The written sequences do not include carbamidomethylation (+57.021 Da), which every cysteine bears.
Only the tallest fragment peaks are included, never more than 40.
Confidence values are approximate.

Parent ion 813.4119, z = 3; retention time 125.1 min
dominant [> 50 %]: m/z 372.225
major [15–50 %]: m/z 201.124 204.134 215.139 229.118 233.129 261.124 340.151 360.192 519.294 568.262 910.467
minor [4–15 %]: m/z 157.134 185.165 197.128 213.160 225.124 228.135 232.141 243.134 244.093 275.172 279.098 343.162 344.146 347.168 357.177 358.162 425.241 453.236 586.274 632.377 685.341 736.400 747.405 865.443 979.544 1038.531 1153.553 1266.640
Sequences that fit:
1) ELDIDVQPYVIDGAYDLFPAGK: very strong, 99%
Modifications: none | Chemical formula: C113H168N24O36 | Precursor error: +3.5 ppm | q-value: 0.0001 | From protein: Putative acyl carrier protein (HMPREF0397_0910, D5RCH5) | Protein positions: 763-784 | Protein's organism: Fusobacterium nucleatum | Neutral mass: 2437.214 Da | Stretches of unproven order: E1-L2, I4-D5, Q7-V10, G13-Y15, G21-K22
What each peak is:
  372.225 y4
  233.129 internal-PY-CO
  261.124 internal-PY
  519.294 y5
  360.192 internal-PYV
  215.139 a2
  229.118 internal-LD
  204.134 y2
  340.151 b3-H2O
  568.262 b5-H2O
  201.124 internal-LD-CO
  344.146 internal-DID
  1153.553 y11
  747.405 y7
  243.134 b2
  358.162 b3
  244.093 internal-DGA
  275.172 y3
  1038.531 y10
  228.135 internal-VQ
  586.274 b5
  213.160 internal-VI
  685.341 b6
  185.165 internal-VI-CO
  357.177 internal-IDGA
  225.124 b2-H2O
  632.377 y6
  1266.640 y12
  343.162 internal-DVQ
  453.236 b4-H2O
  279.098 internal-YD

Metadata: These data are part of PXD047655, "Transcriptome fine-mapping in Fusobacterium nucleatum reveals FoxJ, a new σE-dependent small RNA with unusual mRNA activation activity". The biological source of the sample is Fusobacterium nucleatum subsp. nucleatum ATCC 23726. Sample details: strain: ATCC 23726; material: cells; genome: NZ_CP028109.1. Protein digestion was performed with trypsin. These are HCD spectra acquired on Orbitrap Fusion.